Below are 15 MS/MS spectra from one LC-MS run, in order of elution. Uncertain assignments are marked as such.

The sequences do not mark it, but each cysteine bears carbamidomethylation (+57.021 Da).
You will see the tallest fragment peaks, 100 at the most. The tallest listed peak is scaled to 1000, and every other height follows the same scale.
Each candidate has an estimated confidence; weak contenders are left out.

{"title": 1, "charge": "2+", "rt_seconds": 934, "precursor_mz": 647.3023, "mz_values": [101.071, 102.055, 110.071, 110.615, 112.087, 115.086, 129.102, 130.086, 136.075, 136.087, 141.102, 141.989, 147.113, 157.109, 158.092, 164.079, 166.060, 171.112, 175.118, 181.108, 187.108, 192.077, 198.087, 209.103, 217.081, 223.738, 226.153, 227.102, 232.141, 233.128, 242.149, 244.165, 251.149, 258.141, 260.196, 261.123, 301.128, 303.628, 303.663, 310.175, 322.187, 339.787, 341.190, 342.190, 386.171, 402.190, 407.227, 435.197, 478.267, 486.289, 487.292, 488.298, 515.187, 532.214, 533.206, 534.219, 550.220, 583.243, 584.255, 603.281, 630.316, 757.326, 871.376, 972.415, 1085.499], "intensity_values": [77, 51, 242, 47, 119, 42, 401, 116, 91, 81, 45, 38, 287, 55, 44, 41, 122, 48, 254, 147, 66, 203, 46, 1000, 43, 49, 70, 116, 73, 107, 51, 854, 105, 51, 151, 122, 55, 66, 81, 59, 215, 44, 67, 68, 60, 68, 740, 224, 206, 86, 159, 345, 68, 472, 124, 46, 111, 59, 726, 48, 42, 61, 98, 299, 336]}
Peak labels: nothing assigned
Suggested sequence: no peptide assigned

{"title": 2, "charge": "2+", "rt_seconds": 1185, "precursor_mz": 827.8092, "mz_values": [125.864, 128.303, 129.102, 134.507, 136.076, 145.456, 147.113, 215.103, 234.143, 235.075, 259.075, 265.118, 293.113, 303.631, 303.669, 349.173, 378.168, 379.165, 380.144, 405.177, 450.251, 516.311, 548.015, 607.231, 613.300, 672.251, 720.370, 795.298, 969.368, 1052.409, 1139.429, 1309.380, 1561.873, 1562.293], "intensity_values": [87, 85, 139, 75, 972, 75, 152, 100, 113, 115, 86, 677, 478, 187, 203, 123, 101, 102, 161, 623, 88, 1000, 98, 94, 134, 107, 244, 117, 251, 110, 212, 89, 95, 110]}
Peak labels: nothing assigned
Suggested sequence: unidentified

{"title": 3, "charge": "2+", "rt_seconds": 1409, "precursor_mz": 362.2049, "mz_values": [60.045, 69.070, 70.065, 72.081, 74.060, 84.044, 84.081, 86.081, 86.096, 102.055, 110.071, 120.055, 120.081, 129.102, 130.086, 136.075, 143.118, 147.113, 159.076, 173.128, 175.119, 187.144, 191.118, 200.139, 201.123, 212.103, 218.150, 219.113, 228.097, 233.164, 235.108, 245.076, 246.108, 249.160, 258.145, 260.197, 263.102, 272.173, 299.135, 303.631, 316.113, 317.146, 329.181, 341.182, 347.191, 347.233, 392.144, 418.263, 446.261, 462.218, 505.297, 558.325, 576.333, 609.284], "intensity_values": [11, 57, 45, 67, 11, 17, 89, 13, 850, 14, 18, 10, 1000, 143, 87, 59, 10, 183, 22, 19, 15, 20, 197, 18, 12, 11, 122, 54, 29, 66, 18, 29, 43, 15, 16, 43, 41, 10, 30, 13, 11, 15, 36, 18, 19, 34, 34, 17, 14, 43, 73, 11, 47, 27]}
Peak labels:
- y1 +K, 147.113
- y2 +I, 260.197
- y4 +AS, 418.263
- y5 +S, 505.297
- y6 +A, 576.333
- b2 +FA, 219.113
- y1-H2O, 129.102
- y1-NH3, 130.086
- y4-NH3++, 201.123
- y6-H2O, 558.325
- a2, 191.118
- int(AS), 159.076
- int(SAS-H2O), 228.097
- int(SAS), 246.108
- int(ASAS), 317.146
- imm. S, 60.045
- imm. K-NH3, 84.081
- imm. L/I, 86.096
- imm. F, 120.081
Suggested sequence: FASASIK - fairly confident, 90%
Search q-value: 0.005 | Residues the ladder does not order: A4-S5

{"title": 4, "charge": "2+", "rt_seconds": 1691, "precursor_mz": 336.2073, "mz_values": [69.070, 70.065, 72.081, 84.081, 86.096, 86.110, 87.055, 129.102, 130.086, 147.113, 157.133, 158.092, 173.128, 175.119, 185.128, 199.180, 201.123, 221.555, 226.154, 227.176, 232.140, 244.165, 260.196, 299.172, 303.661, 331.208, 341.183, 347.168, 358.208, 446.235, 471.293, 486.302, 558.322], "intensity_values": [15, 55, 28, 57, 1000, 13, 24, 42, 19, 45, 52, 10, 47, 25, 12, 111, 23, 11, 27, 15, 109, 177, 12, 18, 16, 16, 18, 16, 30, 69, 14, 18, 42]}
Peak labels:
- y1 +K, 147.113
- y2 +P, 244.165
- y5 +GVA, 471.293
- y6 +S, 558.322
- b2 +LS, 201.123
- y1-H2O, 129.102
- y1-NH3, 130.086
- y2-H2O, 226.154
- a2, 173.128
- imm. P, 70.065
- imm. V, 72.081
- imm. K-NH3, 84.081
- imm. L/I, 86.096
Suggested sequence: LSGVAPK - tentative, 60%; or something unlisted - tentative, 40%

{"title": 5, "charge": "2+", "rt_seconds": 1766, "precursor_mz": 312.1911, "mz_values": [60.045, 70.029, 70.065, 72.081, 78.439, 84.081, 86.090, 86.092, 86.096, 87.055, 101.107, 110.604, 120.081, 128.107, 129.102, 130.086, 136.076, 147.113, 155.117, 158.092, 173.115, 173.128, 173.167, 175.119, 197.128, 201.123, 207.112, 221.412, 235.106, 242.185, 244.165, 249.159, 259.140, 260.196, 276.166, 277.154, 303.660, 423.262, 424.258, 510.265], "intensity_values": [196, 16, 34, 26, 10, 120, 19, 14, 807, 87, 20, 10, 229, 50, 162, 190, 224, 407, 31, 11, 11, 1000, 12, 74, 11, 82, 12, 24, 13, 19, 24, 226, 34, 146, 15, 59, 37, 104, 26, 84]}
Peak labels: nothing assigned
Suggested sequence: none found

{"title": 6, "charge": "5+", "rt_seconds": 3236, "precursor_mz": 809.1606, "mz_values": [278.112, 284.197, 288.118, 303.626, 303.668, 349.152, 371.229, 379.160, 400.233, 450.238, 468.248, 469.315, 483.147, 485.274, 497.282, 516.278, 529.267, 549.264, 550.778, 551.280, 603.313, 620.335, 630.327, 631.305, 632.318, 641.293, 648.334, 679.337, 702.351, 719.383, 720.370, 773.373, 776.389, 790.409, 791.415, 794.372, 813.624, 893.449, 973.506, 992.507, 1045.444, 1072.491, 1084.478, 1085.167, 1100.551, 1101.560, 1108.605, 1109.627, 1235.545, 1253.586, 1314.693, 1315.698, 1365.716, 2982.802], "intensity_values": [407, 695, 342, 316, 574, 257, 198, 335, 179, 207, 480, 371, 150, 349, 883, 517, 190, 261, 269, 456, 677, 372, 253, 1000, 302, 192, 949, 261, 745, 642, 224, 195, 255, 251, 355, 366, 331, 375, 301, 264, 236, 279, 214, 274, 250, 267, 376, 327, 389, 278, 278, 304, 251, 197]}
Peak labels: nothing assigned
Suggested sequence: none found

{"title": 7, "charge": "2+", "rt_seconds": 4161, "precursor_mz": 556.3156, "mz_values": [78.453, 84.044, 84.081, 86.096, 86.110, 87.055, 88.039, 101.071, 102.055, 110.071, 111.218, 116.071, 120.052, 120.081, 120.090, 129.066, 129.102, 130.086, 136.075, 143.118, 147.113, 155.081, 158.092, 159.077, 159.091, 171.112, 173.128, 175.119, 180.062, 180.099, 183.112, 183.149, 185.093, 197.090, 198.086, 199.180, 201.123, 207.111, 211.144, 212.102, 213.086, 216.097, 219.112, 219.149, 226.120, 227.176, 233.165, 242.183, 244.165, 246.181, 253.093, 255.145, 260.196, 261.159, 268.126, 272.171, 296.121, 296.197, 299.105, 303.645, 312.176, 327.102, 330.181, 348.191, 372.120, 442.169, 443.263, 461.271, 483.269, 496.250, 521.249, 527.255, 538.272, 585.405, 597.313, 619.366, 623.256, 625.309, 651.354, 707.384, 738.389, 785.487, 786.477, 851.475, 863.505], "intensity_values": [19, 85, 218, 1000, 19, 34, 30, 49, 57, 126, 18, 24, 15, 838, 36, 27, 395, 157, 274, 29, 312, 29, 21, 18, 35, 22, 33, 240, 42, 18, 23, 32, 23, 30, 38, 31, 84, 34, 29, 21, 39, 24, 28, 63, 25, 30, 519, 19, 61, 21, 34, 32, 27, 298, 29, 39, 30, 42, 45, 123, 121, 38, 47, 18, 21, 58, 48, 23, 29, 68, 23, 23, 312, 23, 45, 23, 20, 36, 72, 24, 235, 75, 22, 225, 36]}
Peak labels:
- y1 +R, 175.119
- y2 +H, 312.176
- y4 +PE, 538.272
- y5 +L, 651.354
- y6 +S, 738.389
- y7 +L, 851.475
- b2 +FL, 261.159
- b4 +LS, 461.271
- y1-NH3, 158.092
- y4-NH3, 521.249
- b4-H2O, 443.263
- a2, 233.165
- int(LS-CO), 173.128
- int(LS-H2O), 183.112
- int(LP-CO), 183.149
- int(LL-CO), 199.180
- int(LS), 201.123
- int(LP), 211.144
- int(LL), 227.176
- imm. E-H2O, 84.044
- imm. L/I, 86.096
- imm. E, 102.055
- imm. H, 110.071
- imm. F, 120.081
Suggested sequence: FLLSLPEHR - fairly confident, 85%; or something unlisted - doubtful, 15%
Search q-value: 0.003 | From protein: 26S proteasome non-ATPase regulatory subunit 6 (PSMD6, Q15008) | Position in protein: 24-32 | Species: Homo sapiens | Residues the ladder does not order: F1-L2, P6-E7

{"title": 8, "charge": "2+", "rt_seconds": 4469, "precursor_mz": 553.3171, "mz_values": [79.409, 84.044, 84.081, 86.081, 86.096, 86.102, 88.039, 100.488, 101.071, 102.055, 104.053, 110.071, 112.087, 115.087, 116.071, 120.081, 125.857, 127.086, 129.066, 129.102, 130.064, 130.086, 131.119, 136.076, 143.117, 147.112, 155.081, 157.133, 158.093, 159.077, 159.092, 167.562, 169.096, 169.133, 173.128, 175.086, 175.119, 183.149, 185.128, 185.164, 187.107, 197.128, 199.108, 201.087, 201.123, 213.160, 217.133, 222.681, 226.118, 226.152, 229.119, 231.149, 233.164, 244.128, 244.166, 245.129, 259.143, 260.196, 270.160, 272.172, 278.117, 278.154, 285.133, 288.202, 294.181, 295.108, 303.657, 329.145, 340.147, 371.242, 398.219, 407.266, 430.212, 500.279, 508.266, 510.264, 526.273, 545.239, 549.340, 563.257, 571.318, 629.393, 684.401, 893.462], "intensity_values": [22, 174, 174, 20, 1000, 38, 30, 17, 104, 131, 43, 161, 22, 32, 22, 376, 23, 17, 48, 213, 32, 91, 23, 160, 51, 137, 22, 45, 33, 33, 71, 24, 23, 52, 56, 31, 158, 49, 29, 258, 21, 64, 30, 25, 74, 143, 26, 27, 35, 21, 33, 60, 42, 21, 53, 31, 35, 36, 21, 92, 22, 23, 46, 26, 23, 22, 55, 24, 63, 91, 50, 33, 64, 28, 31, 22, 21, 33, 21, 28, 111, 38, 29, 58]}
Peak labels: nothing assigned
Suggested sequence: none found

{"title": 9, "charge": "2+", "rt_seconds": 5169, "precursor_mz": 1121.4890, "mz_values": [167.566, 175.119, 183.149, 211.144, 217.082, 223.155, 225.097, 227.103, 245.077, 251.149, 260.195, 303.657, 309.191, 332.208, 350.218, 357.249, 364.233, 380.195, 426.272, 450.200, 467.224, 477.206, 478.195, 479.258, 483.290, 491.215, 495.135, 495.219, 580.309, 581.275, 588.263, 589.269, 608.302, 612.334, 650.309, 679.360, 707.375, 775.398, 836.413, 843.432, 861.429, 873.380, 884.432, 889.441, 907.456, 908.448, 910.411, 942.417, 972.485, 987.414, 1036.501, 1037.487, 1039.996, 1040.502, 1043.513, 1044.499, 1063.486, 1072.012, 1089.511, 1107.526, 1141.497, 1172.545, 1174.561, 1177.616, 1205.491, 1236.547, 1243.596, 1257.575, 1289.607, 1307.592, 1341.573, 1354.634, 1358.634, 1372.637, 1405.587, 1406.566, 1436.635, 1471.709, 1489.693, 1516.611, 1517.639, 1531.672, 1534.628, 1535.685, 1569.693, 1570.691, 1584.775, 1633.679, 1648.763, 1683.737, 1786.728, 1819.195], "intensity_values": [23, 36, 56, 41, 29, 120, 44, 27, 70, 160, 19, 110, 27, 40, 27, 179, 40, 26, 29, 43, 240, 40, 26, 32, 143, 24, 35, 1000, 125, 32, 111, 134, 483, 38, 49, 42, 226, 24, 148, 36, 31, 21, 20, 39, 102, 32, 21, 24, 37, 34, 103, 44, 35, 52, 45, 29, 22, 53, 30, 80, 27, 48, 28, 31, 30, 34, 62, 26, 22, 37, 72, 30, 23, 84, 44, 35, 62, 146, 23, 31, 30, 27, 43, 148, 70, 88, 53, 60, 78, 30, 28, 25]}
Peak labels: nothing assigned
Suggested sequence: no confident match

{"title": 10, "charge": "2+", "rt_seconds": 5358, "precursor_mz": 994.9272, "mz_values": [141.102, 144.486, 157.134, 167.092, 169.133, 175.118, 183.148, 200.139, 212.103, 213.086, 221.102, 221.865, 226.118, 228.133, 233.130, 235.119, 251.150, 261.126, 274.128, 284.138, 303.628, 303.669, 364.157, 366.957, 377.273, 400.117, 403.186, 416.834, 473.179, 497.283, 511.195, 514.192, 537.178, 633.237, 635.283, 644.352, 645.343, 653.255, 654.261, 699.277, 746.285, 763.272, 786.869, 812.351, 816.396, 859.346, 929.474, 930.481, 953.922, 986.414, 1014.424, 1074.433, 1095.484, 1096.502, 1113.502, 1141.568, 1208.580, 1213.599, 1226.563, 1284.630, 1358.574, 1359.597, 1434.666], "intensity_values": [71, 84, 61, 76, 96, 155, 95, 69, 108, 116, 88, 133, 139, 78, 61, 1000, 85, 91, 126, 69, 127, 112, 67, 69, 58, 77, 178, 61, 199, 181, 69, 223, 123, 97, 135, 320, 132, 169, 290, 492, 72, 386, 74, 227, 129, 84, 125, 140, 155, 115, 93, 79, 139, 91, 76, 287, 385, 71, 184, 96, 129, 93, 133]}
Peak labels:
- y3 +M(+15.99)SM(+15.99), 400.117
- y4 +H, 537.178
- y6 +PE, 763.272
- b2 +HP, 235.119
- b8, 1014.424
- b9 +V, 1113.502
- b10 +L, 1226.563
- y4-CH4SO, 473.179
- y6-CH4SO, 699.277
- b3-H2O, 403.186
- b5-H2O, 633.237
- b9-H2O, 1095.484
- b10-H2O, 1208.580
- b12-H2O, 1434.666
- precursor-NH3++, 986.414
- int(PEHM(+15.99)), 511.195
- int(PWDD), 514.192
Suggested sequence: HPWDDISYVLPEHM(+15.99)SM(+15.99) - fairly confident, 85%; or something unlisted - doubtful, 15%
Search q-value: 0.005 | From protein: ATP-citrate synthase (ACLY, P53396) | Position in protein: 1086-1101 | Species: Homo sapiens | Residues the ladder does not order: H1-P2, W3-Y8, P11-E12, M14-M16

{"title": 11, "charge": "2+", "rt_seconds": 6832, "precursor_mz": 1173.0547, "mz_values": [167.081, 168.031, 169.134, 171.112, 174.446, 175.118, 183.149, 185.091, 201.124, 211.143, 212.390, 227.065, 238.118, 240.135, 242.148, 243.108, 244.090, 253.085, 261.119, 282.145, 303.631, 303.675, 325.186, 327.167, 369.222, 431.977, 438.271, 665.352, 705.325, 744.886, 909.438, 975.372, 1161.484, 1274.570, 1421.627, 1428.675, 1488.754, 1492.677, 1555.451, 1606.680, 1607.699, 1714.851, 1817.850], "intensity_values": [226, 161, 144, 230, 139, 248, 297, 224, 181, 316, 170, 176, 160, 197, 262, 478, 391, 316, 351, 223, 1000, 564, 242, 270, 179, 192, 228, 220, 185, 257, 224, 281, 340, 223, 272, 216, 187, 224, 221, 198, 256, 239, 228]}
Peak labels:
- y2 +SM(+15.99), 253.085
- y10, 975.372
- y12 +SV, 1161.484
- y13 +L, 1274.570
- y14 +F, 1421.627
- y15 +A, 1492.677
- b2 +GI, 171.112
- y15-CH4SO, 1428.675
- b3-H2O, 240.135
- b4-H2O, 327.167
- int(GGE), 244.090
- int(PSP), 282.145
- int(PIN), 325.186
Suggested sequence: GISSPSPINAFLSVDHLGGGGESM(+15.99) - fairly confident, 90%
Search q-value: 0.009 | From protein: Trinucleotide repeat-containing gene 6A protein (TNRC6A, Q8NDV7) | Position in protein: 1939-1962 | Species: Homo sapiens | Residues the ladder does not order: G1-I2, S3-N9, S13-V14, D15-E22, S23-M24

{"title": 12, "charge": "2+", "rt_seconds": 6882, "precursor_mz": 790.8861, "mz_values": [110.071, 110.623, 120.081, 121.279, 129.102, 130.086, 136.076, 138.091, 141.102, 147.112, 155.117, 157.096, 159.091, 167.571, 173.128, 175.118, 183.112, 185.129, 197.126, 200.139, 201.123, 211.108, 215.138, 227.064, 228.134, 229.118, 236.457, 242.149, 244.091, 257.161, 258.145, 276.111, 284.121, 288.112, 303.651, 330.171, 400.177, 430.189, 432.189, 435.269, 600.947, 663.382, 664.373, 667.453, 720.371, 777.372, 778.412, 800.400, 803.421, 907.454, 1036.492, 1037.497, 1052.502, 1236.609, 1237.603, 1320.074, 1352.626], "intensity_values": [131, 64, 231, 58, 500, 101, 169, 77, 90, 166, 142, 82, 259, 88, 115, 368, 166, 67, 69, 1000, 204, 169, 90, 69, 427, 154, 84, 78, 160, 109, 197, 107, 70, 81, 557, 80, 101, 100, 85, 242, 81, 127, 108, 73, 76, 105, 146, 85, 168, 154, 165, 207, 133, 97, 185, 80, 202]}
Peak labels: nothing assigned
Suggested sequence: unassigned

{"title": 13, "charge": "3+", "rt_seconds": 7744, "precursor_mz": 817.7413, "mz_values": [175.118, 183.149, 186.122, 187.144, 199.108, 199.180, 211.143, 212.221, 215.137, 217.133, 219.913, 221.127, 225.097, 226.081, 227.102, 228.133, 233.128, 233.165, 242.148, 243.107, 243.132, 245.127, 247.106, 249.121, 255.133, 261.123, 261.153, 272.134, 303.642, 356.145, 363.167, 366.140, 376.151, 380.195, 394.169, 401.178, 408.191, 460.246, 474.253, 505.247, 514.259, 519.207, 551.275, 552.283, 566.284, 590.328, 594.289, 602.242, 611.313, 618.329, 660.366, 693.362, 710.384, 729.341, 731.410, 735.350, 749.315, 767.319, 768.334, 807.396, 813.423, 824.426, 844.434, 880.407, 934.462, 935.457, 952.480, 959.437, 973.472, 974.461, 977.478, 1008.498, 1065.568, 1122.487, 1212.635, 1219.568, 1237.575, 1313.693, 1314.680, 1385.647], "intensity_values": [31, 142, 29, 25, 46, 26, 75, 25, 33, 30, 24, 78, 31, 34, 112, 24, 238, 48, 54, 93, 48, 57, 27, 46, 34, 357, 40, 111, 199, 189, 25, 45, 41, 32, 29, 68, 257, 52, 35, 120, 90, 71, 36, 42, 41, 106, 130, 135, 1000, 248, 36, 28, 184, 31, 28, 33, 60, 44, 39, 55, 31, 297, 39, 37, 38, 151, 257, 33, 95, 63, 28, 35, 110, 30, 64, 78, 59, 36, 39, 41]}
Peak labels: nothing assigned
Suggested sequence: none found

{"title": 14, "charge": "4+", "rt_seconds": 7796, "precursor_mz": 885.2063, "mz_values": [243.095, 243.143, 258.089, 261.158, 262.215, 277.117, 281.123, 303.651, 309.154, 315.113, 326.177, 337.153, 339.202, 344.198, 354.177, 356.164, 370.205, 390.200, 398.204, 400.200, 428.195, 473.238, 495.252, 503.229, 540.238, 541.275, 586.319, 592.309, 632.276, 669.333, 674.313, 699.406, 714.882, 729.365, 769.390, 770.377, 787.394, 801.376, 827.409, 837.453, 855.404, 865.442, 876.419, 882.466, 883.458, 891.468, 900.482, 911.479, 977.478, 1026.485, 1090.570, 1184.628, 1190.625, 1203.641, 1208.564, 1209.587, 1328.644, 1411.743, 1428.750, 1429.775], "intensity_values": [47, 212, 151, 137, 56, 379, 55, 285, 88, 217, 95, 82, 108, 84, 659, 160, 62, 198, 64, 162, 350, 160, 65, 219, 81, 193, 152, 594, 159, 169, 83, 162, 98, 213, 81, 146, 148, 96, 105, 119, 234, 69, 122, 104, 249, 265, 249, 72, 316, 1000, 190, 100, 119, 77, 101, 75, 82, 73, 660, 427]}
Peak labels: nothing assigned
Suggested sequence: unassigned

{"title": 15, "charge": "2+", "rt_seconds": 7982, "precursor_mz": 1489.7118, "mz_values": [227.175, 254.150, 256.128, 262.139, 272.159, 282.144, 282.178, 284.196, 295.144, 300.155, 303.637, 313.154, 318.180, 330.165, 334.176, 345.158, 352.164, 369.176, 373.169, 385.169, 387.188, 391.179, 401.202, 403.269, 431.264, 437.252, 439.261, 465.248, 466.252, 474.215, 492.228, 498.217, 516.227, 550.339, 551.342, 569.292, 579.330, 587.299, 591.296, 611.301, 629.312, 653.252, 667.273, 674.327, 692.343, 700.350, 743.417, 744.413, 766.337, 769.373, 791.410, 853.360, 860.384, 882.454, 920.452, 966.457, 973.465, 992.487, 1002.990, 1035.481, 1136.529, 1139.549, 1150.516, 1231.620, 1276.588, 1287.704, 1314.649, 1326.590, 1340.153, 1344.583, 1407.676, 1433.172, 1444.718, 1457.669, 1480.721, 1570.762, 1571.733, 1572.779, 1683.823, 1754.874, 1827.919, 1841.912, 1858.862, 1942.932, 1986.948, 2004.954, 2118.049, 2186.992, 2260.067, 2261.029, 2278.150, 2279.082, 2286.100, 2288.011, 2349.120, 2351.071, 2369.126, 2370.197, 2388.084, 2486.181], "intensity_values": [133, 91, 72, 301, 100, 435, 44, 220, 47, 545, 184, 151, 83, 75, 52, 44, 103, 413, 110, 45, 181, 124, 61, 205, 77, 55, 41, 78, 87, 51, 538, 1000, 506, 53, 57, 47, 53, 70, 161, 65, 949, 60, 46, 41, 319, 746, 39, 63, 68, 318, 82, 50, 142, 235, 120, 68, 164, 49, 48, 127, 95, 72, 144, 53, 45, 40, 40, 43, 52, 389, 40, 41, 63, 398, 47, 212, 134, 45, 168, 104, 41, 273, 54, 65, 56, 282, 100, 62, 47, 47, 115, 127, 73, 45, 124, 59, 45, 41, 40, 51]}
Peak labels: nothing assigned
Suggested sequence: no peptide assigned

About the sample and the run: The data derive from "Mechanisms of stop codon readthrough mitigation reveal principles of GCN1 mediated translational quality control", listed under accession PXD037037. Species listed for the study: Caenorhabditis elegans and Homo sapiens. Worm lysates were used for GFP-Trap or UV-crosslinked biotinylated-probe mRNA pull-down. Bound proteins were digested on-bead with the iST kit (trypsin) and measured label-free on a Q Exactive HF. Proteolysis was carried out with trypsin. Instrument = Q Exactive HF; fragmentation = HCD.